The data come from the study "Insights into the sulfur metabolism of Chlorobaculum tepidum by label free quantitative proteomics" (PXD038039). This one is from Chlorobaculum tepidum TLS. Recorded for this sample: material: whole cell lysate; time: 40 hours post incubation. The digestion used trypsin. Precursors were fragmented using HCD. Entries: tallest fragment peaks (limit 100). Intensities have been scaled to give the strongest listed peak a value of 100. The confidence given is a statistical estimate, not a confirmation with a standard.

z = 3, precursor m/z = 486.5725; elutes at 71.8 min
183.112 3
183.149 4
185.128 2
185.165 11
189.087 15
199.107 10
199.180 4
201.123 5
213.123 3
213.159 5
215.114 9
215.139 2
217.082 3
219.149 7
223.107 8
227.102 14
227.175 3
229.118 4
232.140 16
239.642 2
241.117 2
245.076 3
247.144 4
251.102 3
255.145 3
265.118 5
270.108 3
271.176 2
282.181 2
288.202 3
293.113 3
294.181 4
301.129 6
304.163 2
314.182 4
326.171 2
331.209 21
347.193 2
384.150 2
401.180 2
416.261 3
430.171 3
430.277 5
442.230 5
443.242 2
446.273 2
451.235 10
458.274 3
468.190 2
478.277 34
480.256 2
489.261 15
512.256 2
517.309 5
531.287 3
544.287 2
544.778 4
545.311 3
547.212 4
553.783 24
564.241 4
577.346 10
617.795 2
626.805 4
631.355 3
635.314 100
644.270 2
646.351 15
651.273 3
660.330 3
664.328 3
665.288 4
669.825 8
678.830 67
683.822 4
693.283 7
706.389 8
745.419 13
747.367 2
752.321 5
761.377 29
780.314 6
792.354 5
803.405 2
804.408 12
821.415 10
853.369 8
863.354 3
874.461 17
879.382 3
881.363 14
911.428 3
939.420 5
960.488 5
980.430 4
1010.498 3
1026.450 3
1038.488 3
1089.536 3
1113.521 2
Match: TSYERDEVFVGR
P(correct): 0.99
PTMs: none | Chemical formula: C63H96N18O22 | Share of listed intensity explained: 60% | Cleavages seen: 10 of 11 | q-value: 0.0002 | Protein match: Aspartate-semialdehyde dehydrogenase (asd, Q8KB62) | Precursor neutral mass: 1456.696 Da | Order taken from the database: G11-R12
Identified fragments: 232.140 y2; 331.209 y3; 478.277 y4; 239.642 y4^2; 577.346 y5; 706.389 y6; 821.415 y7; 489.261 y8^2; 553.783 y9^2; 635.314 y10^2; 678.830 y11^2; 189.087 b2; 752.321 b6; 881.363 b7; 980.430 b8; 215.114 y2-NH3; 314.182 y3-NH3; 803.405 y7-H2O; 960.488 y8-NH3; 480.256 y8-H2O^2; 1089.536 y9-NH3; 544.778 y9-H2O^2; 626.805 y10-NH3^2; 669.825 y11-H2O^2; 863.354 b7-H2O; 853.369 a7; 201.123 internal-EV-CO; 217.082 internal-DE-CO; 219.149 internal-VF-CO; 223.107 internal-SY-CO; 229.118 internal-EV; 245.076 internal-DE; 247.144 internal-VF; 251.102 internal-SY; 265.118 internal-YE-CO; 293.113 internal-YE; 304.163 internal-FVG; 401.180 internal-ERD; 564.241 internal-YERD